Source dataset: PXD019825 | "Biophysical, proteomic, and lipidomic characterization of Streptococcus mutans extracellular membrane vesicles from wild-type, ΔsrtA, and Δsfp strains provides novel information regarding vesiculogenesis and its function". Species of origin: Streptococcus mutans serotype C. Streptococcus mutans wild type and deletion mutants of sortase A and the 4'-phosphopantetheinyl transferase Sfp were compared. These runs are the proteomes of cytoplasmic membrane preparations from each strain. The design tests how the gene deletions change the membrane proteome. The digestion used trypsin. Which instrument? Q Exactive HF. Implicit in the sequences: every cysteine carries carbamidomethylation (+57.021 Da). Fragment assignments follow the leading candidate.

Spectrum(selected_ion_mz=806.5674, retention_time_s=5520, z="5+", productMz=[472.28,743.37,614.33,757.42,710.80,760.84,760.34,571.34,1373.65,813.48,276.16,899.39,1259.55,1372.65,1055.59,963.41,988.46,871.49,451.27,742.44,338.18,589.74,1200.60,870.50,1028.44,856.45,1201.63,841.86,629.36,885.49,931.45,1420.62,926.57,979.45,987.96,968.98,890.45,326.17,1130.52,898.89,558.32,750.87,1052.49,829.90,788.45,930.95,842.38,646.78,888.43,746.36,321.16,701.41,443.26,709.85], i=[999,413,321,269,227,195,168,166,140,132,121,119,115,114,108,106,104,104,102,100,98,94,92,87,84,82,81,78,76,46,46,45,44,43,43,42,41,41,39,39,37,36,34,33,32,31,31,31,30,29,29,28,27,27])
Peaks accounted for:
  338.18 y2 +YR
  451.27 y3 +L
  614.33 y4 +Y
  743.37 y5 +E
  856.45 y6 +L
  1130.52 y8 +NC
  1259.55 y9 +E
  1372.65 y10 +L
  750.87 y11++ +K
  829.90 y13++ +SA
  930.95 y15++ +SD
  987.96 y16++ +N
  1052.49 y17++ +E
  589.74 b10++
  1420.62 b12 +IE
  710.80 b12++
  760.34 b13++ +V
  841.86 b14++ +Y
  898.89 b15++ +N
  963.41 b16++ +E
  321.16 y2-NH3
  979.45 y16-NH3++
  760.84 b13++ 13C
  931.45 y15++ 13C
  1373.65 y10 13C
Sequence: GAENWMHSHQIEVYNEENSDSAKLENCLEYLYR
Posterior probability: 0.90
Formula: C173H254N48O60S2 | Calculated monoisotopic mass: 4027.7741 Da | Precursor error: +6.6 ppm | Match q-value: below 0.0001
Probable co-eluting peptide: AIKTTNLALEYSDQLWVPVEK [z=3] - y2 276.16, y4 472.28, y5 571.34, b6 629.36, b7 742.44, y6 757.42, b8 813.48, y7 870.50, b9 926.57